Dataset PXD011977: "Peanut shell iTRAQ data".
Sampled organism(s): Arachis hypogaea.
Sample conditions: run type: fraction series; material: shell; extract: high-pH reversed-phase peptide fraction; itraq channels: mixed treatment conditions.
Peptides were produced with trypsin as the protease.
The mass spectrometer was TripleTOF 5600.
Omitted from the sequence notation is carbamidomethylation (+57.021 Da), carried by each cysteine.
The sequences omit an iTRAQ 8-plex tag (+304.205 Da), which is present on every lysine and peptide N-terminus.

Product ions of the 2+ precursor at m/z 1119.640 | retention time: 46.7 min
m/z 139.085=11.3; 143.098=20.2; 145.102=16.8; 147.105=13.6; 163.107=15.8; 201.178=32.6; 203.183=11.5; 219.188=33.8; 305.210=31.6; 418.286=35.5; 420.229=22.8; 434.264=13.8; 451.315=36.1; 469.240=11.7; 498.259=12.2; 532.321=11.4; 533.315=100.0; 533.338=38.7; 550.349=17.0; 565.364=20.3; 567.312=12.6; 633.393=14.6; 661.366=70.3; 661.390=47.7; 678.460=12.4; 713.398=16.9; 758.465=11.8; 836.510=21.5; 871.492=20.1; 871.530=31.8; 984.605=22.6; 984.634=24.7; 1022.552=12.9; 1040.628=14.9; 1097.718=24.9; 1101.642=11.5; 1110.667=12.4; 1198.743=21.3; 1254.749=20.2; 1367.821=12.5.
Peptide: LDQPIILTGFSALNK, near certain, 99%
Chemical formula: C89[13C]14H172N24[15N]2O28; Theoretical neutral mass: 2237.3245 Da; Explained intensity: 38%; Cleavages seen: 8 of 14; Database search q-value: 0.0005; Order not shown by the fragments: L1-D2, P4-I5, L7-T8, G9-F10, S11-L13
Identified fragments:
m/z 139.085=11.3 unassigned; 143.098=20.2 unassigned; 145.102=16.8 unassigned; 147.105=13.6 unassigned; 163.107=15.8 unassigned; 201.178=32.6 unassigned; 203.183=11.5 unassigned; 219.188=33.8 unassigned; 305.210=31.6 unassigned; 418.286=35.5 unassigned; 420.229=22.8 unassigned; 434.264=13.8 unassigned; 451.315=36.1 y1; 469.240=11.7 unassigned; 498.259=12.2 unassigned; 532.321=11.4 unassigned; 533.315=100.0 b2; 533.338=38.7 unassigned; 550.349=17.0 unassigned; 565.364=20.3 y2; 567.312=12.6 unassigned; 633.393=14.6 a3; 661.366=70.3 unassigned; 661.390=47.7 b3; 678.460=12.4 unassigned; 713.398=16.9 unassigned; 758.465=11.8 unassigned; 836.510=21.5 y5; 871.492=20.1 unassigned; 871.530=31.8 b5; 984.605=22.6 b6; 984.634=24.7 unassigned; 1022.552=12.9 unassigned; 1040.628=14.9 unassigned; 1097.718=24.9 unassigned; 1101.642=11.5 unassigned; 1110.667=12.4 precursor-H2O^2; 1198.743=21.3 b8; 1254.749=20.2 y9; 1367.821=12.5 y10.